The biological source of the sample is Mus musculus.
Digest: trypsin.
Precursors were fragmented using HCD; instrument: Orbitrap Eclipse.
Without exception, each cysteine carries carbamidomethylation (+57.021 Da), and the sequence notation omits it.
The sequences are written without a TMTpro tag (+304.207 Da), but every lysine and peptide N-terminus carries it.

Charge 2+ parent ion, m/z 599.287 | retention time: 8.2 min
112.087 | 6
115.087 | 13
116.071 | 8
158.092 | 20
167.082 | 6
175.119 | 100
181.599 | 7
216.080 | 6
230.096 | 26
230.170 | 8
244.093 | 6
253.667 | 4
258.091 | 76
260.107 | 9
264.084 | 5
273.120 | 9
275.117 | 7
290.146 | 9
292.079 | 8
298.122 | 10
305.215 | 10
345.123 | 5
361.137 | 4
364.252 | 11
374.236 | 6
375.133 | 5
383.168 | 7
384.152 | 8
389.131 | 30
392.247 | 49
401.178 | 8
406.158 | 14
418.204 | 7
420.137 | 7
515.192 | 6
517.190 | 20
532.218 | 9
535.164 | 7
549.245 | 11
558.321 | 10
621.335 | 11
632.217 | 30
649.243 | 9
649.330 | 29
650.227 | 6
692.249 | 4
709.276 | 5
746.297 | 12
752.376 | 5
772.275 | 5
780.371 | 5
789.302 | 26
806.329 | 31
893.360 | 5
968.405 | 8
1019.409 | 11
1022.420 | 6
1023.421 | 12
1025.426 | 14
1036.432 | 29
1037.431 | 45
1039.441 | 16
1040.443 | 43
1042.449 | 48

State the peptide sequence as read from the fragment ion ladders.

The precursor ion (m/z 599.287, charge 2+) has a neutral mass of 1196.559 Da.

y ions in order from the C-terminus, measured from water plus a proton (19.018):
y1 175.119: +156.101 = R
y2 290.146: +115.027 = D
y3 418.204: +128.058 = Q
y4 549.245: +131.041 = M
y5 709.276: +160.031 = C(+57.02)
y6 806.329: +97.053 = P
Taking the last y ion from MH+ leaves 391.24 = S with the terminal +304.21

b ions: N-terminus first, starting mass one proton (1.007):
b1 392.247: +391.240 = S with the terminal +304.21
b3 649.330: +257.083 = a mass that would fit C(+57.02) + P, or E + Q
b4 780.371: +131.041 = M
From the final b ion to the whole peptide (MH+ minus water): 399.19 = residues left unassigned

The match is the peptide SPCMQDR. Its calculated mass is 1196.560 Da.

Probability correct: 99%
What each peak is: 175.12 = y1+; 290.15 = y2+; 418.20 = y3+; 549.25 = y4+; 709.28 = y5+; 806.33 = y6+; 392.25 = b1+; 649.33 = b3+; 780.37 = b4+; 158.09 = y1-NH3+; 273.12 = y2-NH3+; 401.18 = y3-NH3+; 532.22 = y4-NH3+; 692.25 = y5-NH3+; 789.30 = y6-NH3+; 364.25 = a1+; 621.34 = a3+; 752.38 = a4+; 375.13 = int(MQD); 389.13 = int(PCM); 420.14 = int(CMQ); 517.19 = int(PCMQ); 535.16 = int(CMQD); 632.22 = int(PCMQD); 112.09 = Imm-R-NH3; 305.22 = cleaved tag